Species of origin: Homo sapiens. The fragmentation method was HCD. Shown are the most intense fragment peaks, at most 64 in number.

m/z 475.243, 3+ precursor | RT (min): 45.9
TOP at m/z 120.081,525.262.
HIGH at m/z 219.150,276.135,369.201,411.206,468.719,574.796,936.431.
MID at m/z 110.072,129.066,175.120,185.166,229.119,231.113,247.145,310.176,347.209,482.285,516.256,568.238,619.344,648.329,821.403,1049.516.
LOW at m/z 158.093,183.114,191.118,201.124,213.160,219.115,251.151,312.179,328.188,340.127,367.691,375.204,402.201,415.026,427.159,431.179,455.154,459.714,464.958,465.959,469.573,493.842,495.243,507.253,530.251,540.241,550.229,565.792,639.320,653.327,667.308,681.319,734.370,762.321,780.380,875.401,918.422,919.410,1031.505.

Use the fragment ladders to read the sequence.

The precursor's neutral mass is 1422.707 Da, given m/z 475.243 and charge 3+.

From a start of water plus a proton (19.018), the y ions read from the C-terminal end:
y1 175.120: +156.102 = R
y2 312.179: +137.059 = H
y3 369.201: +57.022 = G
y4 482.285: +113.084 = L/I
y5 619.344: +137.059 = H
y6 734.370: +115.026 = D
y7 821.403: +87.033 = S
y8 936.431: +115.028 = D
y9 1049.516: +113.085 = L/I
Difference between MH+ and the last y ion: 374.20 = residues left unassigned

b series, N-terminal residue first, counted from a proton (1.007):
b? 129.066: +128.059 = tentatively Q, or A + G, order unknown
b? 276.135: +147.069 = F
b? 375.204: +99.069 = V

Reading, N- to C-terminus: (128.059 Da)FVLDSDHLGHR (unresolved stretches are given as masses). L stands for leucine or isoleucine, which have the same mass.

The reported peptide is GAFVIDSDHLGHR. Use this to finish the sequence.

128.059 Da is GA, whose residues add up to 128.059.
Its calculated mass is 1422.700 Da, and the precursor gives 1422.707.

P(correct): 99%
Matched peaks: immonium H (110.072), immonium F (120.081), b_2 (129.066), y_1-NH3 (158.093), y_1 (175.120), int. VI-CO (185.166), int. AF-CO (191.118), int. ID-CO (201.124), int. VI (213.160), int. AF (219.115), int. FV-CO (219.150), int. ID (229.119), int. FV (247.145), int. HL (251.151), b_3 (276.135), y_5 2+ (310.176), y_2 (312.179), int. VID (328.188), int. SDH (340.127), a_4 (347.209), y_6 2+ (367.691), y_3 (369.201), b_4 (375.204), y_7-H2O 2+ (402.201), y_7 2+ (411.206), int. IDSD (431.179), int. DSDH (455.154), y_8-H2O 2+ (459.714), y_8 2+ (468.719), y_4 (482.285), y_9-H2O 2+ (516.256), y_9 2+ (525.262), y_10-H2O 2+ (565.792), y_10 2+ (574.796), y_5 (619.344), y_11-H2O 2+ (639.320), y_11 2+ (648.329), y_6 (734.370), y_7 (821.403), y_8-H2O (918.422), y_8-NH3 (919.410), y_8 (936.431), y_9-H2O (1031.505), y_9 (1049.516)